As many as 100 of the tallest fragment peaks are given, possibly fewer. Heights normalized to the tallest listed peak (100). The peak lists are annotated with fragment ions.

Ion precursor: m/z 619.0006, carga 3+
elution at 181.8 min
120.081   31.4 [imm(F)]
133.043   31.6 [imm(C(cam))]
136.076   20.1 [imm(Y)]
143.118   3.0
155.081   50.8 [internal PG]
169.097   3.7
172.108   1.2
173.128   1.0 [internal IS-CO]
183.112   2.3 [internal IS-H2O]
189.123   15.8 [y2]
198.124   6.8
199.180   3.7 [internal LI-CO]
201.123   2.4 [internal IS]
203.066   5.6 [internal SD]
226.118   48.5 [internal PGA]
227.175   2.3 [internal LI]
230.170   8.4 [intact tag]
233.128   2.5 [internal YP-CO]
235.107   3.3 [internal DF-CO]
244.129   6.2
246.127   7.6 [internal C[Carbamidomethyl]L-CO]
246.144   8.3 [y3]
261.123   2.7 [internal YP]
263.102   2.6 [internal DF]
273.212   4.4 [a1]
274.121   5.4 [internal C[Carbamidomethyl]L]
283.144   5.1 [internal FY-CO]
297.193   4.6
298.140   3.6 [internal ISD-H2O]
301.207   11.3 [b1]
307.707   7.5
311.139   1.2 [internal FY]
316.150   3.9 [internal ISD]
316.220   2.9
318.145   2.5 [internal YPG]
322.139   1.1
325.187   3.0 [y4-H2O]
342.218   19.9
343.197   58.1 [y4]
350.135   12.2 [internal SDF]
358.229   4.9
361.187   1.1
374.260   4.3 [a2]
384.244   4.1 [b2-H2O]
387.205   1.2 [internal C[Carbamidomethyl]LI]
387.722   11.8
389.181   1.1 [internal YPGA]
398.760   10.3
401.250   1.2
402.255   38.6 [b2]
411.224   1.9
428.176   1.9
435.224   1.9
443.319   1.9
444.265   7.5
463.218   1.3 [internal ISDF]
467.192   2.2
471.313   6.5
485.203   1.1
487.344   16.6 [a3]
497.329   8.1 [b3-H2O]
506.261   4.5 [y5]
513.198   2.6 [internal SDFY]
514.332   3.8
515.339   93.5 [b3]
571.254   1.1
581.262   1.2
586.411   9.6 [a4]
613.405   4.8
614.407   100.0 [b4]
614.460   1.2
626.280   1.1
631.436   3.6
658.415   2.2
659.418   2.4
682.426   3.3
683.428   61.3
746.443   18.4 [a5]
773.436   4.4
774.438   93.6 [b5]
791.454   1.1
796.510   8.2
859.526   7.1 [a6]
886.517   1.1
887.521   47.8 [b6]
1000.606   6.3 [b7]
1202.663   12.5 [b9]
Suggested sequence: [TMT6plex]-ATLVC[Carbamidomethyl]LISDFYPGAV, 0.99
Chemical formula: C83[13C]4H136N17[15N]O24S
Calculated monoisotopic mass: 1853.9800 Da
Precursor mass error: -0.0 ppm
Matched intensity: 80%
Bond coverage: 12 of 14
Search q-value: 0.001
Observed mass: 1853.980 Da
Cleavage: one end was not made by the enzyme
Stretches of unproven order: S8-D9, A14-V15

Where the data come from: Taxonomy: Homo sapiens. The sample: material: lung tissue; clinical group: never-smoker lung adenocarcinoma without EGFR or ALK alteration; extract: tryptic peptides, high-pH reversed-phase fraction, global proteome; fraction: 23. For digestion, trypsin was used. MS instrument: Q Exactive | fragmentation: HCD.